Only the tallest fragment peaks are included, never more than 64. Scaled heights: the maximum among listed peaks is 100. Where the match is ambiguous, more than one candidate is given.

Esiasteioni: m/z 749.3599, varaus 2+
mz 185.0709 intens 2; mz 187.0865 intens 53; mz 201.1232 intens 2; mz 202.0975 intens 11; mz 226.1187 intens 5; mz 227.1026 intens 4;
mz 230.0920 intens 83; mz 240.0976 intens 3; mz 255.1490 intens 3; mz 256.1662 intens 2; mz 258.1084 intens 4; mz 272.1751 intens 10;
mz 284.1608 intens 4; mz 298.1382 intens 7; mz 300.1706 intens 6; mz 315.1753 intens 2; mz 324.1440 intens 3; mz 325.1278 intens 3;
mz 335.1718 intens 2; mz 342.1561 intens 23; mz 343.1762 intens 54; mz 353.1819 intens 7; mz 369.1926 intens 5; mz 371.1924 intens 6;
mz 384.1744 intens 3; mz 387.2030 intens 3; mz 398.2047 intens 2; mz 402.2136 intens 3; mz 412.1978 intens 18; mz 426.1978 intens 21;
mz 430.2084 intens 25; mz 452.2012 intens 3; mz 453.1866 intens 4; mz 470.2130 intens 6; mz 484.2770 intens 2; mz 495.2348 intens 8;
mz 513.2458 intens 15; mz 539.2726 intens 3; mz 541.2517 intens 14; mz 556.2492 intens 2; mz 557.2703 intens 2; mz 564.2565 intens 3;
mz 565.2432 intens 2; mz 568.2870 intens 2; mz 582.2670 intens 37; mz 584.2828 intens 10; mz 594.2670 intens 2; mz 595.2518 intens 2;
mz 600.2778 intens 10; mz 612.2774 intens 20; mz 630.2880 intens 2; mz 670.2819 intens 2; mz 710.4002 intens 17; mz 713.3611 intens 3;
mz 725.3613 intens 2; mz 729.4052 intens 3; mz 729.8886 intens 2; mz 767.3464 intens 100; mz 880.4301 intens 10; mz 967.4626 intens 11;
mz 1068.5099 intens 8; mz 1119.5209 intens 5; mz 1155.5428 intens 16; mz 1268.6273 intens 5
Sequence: [Carbamyl]-WLSTSIPEAQWH [very high, 99%]
Chemical formula: C69H96N18O20
Mass error: +0.3 ppm
Intensity explained: 68%
Backbone bonds with an ion: 9 of 11
Organism: Homo sapiens
Explained peaks:
ion	m/z
int. LS	201.1232
a1	202.0975
int. PE	227.1026
b1	230.0920
int. PEA	298.1382
y2-H2O	324.1440
y2	342.1561
b2	343.1762
y6²⁺	384.1744
a3	402.2136
b3-H2O	412.1978
int. PEAQ	426.1978
b3	430.2084
y3-H2O	452.2012
y3-NH3	453.1866
y3	470.2130
b4-H2O	513.2458
y4	541.2517
b5-H2O	600.2778
int. PEAQW	612.2774
b6-H2O	713.3611
y6	767.3464
y7	880.4301
y8	967.4626
y9	1068.5099
y10	1155.5428
y11	1268.6273

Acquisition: In terms of species, the sample is from Homo sapiens. Recorded for this sample: strain: BT-474; material: cultured breast cancer cells; extract: full proteome, hydrophilic strong anion exchange fractionation; fraction: 24. Ions fragmented via HCD.